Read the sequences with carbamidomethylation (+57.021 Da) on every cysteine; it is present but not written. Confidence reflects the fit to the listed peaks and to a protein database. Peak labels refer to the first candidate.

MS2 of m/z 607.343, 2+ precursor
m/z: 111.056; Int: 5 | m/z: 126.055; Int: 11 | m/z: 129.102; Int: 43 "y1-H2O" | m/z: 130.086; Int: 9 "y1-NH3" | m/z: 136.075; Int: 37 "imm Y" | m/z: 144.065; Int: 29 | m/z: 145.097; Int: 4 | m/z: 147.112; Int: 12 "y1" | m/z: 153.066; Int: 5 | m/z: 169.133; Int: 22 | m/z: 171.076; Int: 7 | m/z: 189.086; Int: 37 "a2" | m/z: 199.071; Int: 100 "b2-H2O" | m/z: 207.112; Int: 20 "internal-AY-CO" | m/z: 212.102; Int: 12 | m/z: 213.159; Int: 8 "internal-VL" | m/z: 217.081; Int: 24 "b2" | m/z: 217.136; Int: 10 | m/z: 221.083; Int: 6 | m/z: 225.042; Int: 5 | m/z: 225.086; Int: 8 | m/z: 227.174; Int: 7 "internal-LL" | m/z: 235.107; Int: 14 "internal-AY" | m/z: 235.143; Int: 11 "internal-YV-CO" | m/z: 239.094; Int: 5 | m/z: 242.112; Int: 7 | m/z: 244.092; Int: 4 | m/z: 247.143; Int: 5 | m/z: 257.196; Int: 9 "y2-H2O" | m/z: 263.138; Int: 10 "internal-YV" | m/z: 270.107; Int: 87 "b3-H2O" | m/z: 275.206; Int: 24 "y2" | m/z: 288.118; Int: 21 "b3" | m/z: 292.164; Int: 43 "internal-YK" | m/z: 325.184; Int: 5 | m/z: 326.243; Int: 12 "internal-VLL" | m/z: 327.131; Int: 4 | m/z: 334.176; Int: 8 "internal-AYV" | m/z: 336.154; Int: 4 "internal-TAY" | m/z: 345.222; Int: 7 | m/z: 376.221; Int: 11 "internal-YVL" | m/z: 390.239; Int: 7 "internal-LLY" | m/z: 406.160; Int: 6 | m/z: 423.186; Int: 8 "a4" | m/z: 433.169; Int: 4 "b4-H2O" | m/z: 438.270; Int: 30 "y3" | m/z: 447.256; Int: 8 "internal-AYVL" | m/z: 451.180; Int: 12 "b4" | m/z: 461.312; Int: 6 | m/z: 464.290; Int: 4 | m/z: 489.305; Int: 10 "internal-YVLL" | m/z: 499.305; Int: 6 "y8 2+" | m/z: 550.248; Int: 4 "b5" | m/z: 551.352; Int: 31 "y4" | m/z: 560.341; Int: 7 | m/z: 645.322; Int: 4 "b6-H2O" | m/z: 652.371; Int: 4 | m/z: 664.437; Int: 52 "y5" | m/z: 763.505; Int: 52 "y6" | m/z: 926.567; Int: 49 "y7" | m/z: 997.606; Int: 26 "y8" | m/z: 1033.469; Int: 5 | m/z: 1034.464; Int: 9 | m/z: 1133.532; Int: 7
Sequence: DTAYVLLYKK, 0.99
Mods: none
Formula: C58H92N12O16
Monoisotopic mass: 1212.6754 Da
Intensity explained: 81%
Source protein: Ubiquitin carboxyl-terminal hydrolase 38 (USP38, Q8NB14)
Protein positions: 939-948
Residues whose order the peaks leave open: D1-T2

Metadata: organism=Homo sapiens. The protein sample was treated with trypsin for digestion. How were the ions fragmented? By HCD.